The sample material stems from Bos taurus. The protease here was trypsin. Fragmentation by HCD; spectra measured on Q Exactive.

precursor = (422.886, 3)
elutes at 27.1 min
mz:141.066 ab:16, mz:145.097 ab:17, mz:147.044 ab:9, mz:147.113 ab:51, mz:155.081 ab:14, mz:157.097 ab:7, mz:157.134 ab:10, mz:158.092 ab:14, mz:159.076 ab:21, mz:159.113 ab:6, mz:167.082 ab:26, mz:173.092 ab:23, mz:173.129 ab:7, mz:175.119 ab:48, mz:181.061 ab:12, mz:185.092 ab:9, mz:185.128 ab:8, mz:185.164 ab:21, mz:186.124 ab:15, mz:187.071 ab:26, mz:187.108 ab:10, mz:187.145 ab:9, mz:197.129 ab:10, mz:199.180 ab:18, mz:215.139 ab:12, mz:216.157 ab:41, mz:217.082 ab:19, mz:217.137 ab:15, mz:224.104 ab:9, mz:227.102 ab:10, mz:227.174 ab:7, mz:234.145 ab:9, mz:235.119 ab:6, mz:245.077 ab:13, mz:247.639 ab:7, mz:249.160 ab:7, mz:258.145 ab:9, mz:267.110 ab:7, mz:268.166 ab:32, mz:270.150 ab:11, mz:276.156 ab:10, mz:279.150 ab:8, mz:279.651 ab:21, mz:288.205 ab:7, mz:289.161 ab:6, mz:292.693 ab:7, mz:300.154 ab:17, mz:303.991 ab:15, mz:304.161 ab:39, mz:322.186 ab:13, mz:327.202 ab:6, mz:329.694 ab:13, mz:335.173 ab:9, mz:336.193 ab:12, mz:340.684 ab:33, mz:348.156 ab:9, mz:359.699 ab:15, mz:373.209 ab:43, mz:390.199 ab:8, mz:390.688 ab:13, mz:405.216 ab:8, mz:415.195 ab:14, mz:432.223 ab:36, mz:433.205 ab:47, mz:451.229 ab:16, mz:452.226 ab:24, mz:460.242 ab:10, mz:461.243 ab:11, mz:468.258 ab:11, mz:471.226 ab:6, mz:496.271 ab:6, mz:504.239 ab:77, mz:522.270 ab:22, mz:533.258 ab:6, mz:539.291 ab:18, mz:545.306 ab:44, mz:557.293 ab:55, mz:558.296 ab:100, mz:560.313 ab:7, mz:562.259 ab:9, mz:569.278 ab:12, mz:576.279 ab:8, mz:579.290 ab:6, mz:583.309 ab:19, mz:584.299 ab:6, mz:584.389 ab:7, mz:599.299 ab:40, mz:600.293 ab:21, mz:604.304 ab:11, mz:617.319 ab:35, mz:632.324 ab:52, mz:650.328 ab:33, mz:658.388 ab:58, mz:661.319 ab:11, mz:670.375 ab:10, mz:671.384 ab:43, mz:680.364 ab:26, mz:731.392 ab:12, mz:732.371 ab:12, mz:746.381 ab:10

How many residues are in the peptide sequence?
Length: 11 residues.

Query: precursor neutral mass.
1265.636 Da, found by subtracting 1.00728 from the m/z and multiplying the difference by 3.

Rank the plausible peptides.
ALHEAQLAEER
Certainty: high
Not ruled out: n/a

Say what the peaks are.
y1	175.12
y2	304.16
y3	433.21
y4	504.24
y5	617.32
b2	185.13
b3	322.19
b4	451.23
b5	522.27
b6	650.33
y1-NH3	158.09
y3-H2O	415.20
y5-NH3	600.29
y9-NH3(2+)	533.26
b6-H2O	632.32
b7-NH3	746.38
b7-H2O(2+)	373.21
a2	157.13